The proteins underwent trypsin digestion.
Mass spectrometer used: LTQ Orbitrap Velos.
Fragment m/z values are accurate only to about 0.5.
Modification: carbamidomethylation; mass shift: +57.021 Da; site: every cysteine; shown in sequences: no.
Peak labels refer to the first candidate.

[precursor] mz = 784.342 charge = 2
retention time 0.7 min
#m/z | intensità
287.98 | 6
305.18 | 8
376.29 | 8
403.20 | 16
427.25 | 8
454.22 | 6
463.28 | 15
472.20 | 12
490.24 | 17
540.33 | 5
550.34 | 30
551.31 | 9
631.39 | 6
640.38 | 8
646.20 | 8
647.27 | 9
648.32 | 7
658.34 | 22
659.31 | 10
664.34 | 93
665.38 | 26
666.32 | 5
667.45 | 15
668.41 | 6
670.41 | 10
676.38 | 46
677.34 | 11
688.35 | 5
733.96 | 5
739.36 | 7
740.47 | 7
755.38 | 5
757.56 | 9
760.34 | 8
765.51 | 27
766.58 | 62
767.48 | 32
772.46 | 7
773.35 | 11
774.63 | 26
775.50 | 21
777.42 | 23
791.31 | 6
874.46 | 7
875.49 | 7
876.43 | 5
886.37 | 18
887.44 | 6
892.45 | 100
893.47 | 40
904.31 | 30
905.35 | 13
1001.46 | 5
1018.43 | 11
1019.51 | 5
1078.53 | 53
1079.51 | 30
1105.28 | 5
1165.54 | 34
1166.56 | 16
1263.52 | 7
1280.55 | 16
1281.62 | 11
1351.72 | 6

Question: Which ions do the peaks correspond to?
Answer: 305.18: y3, 376.29: y4, 403.20: b4, 463.28: y5, 472.20: b5-18, 490.24: b5, 550.34: y6, 551.31: y6 iso1, 647.27: y7-17, 658.34: b6-18, 659.31: b6-18 iso1, 664.34: y7, 665.38: y7 iso1, 667.45: y13-18^2, 676.38: y13^2 or b6, 733.96: y14^2, 760.34: y8-17, 773.35: b7-18, 777.42: y8, 791.31: b7, 874.46: y9-18, 886.37: b8-18, 887.44: b8-18 iso1, 892.45: y9, 893.47: y9 iso1, 904.31: b8, 905.35: b8 iso1, 1001.46: b9-17, 1018.43: b9, 1019.51: b9 iso1, 1078.53: y10, 1079.51: y10 iso1, 1165.54: y11, 1166.56: y11 iso1, 1280.55: y12, 1281.62: y12 iso1, 1351.72: y13

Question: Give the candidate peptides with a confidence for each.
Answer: TDADSWDINSSAGTK
Assignment confidence: secure, 99%

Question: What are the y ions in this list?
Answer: y3, y4, y5, y6, y7, y8, y9, y10, y11, y12, y13 and y14.

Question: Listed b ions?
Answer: b4, b5, b7, b8 and b9.